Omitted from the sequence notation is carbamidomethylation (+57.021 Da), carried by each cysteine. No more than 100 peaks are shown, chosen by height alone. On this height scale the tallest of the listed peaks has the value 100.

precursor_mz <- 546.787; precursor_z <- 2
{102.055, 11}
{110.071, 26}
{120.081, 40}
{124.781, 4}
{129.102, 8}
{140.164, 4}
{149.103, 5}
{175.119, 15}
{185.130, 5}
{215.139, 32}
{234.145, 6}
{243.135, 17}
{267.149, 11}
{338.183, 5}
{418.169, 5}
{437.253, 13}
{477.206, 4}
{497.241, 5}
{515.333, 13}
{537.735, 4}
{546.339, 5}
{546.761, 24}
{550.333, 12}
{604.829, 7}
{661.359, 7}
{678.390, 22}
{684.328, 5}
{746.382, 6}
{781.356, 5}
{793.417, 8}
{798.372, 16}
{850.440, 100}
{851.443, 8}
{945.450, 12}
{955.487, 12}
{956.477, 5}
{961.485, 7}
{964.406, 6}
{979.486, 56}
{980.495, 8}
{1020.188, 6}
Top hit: IEGDQIVYR 99%
Modified residues: none | Intensity explained: 56% | Bond coverage: 8 of 8 | Neutral mass: 1091.559 Da | Specificity: one end was not made by the enzyme | Residues whose order the peaks leave open: none
Assignments: 102.055 imm E | 175.119 y1 | 215.139 a2 | 243.135 b2 | 338.183 y2 | 437.253 y3 | 550.333 y4 | 661.359 y5-NH3 | 678.390 y5 | 793.417 y6 | 850.440 y7 | 851.443 y7 isotope | 961.485 y8-H2O | 979.486 y8 | 980.495 y8 isotope

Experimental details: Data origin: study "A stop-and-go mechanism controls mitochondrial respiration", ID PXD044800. Organism(s): Saccharomyces cerevisiae. Recorded for this sample: material: mitochondria. Protein digestion was performed with trypsin. Instrument = Orbitrap Exploris 480.